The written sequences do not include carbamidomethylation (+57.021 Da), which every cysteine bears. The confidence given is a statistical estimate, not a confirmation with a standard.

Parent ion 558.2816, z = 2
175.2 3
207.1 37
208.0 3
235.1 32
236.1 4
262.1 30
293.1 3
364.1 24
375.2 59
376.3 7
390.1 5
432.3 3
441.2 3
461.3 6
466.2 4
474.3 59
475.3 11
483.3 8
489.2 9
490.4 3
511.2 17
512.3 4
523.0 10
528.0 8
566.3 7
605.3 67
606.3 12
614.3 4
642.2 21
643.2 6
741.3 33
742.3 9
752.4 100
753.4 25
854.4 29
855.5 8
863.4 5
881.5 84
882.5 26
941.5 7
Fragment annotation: y1 (175.2); y2 (262.1); y3 (375.2); y4 (474.3); y5 (605.3); y6 (752.4); y7 (881.5); y7^2 (441.2); y8^2 (523.0); b2 (235.1); b3 (364.1); b4 (511.2); b5 (642.2); b6 (741.3); b7 (854.4); b8 (941.5); y7-H2O (863.4); y7-H2O^2 (432.3); a2 (207.1); a4 (483.3); a5 (614.3); y3 isotope (376.3); y4 isotope (475.3); b4 isotope (512.3); y5 isotope (606.3); b5 isotope (643.2); b6 isotope (742.3); y6 isotope (753.4); b7 isotope (855.5); y7 isotope (882.5)
Putative peptide: AYEFMVLSR [very high, 99%]
PTMs: none; Chemical formula: C51H78N12O14S; Precursor error: +0.5 ppm; Matched intensity: 94%; Protein match: Pyruvate dehydrogenase E1 component subunit alpha (pdhA, Q601D7)

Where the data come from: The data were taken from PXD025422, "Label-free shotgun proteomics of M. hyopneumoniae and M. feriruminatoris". Organisms in this study: Mesomycoplasma hyopneumoniae 232 and Mycoplasma feriruminatoris. Experimental condition: strain: 232; material: cells; medium: Hayflick medium without glucose with 0.5% sodium pyruvate; time: 48 h growth. The digestion used trypsin. The fragmentation method was CID, and the measurements were made on LTQ Orbitrap Velos. Fragment masses are of low resolution, good to about 0.5 m/z.